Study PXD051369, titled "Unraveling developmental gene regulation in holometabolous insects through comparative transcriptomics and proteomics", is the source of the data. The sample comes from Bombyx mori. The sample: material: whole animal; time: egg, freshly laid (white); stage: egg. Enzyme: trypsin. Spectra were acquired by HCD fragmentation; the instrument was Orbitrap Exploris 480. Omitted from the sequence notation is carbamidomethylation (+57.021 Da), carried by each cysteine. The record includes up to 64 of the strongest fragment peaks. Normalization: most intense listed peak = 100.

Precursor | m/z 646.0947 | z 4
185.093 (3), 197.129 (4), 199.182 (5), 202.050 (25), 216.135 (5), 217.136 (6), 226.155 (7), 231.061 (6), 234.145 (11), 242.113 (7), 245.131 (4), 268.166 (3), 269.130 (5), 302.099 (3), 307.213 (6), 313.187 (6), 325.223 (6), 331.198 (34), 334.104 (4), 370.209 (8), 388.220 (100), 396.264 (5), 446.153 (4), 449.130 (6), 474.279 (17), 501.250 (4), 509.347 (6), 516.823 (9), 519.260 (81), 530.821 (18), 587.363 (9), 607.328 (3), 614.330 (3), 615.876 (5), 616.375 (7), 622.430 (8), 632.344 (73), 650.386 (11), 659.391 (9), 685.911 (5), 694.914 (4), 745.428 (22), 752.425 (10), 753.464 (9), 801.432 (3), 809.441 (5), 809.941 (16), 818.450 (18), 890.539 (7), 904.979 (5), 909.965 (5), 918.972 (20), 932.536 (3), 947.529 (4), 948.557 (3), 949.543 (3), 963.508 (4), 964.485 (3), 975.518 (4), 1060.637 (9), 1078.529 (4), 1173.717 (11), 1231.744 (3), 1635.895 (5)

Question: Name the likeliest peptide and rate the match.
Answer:
1. KPVALLMHGLLGSADDW[+31.9898]LLMGPSK (probable, 90%)

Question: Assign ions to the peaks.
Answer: 234.145 = y_2; 331.198 = y_3; 388.220 = y_4; 519.260 = y_5; 632.344 = y_6; 745.428 = y_7; 963.508 = y_8; 1078.529 = y_9; 226.155 = b_2; 325.223 = b_3; 396.264 = b_4; 509.347 = b_5; 622.430 = b_6; 753.464 = b_7; 890.539 = b_8; 474.279 = b_9²⁺; 1060.637 = b_10; 530.821 = b_10²⁺; 1173.717 = b_11; 587.363 = b_11²⁺; 615.876 = b_12²⁺; 659.391 = b_13²⁺; 694.914 = b_14²⁺; 752.425 = b_15²⁺; 809.941 = b_16²⁺; 918.972 = b_17²⁺; 975.518 = b_18²⁺; 216.135 = y_2-H2O; 313.187 = y_3-H2O; 370.209 = y_4-H2O; 501.250 = y_5-H2O; 614.330 = y_6-H2O; 307.213 = b_3-H2O; 650.386 = b_13-H2O²⁺; 685.911 = b_14-H2O²⁺; 801.432 = b_16-NH3²⁺; 909.965 = b_17-H2O²⁺; 185.093 = int(PS); 197.129 = int(PV); 217.136 = int(LM-CO); 231.061 = int(DD); 242.113 = int(GPS); 245.131 = int(LM); 268.166 = int(PVA); 302.099 = int(ADD); 334.104 = int(DW[+31.9898]); 449.130 = int(DDW[+31.9898]); 616.375 = b_12²⁺ M+1

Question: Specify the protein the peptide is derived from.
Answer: Egg-specific protein (693022, Q17219), residues 233 to 256.

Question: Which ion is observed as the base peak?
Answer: The peak at m/z 388.220 is the ion y_4, which here means the last 4 residues (GPSK), charge 1+.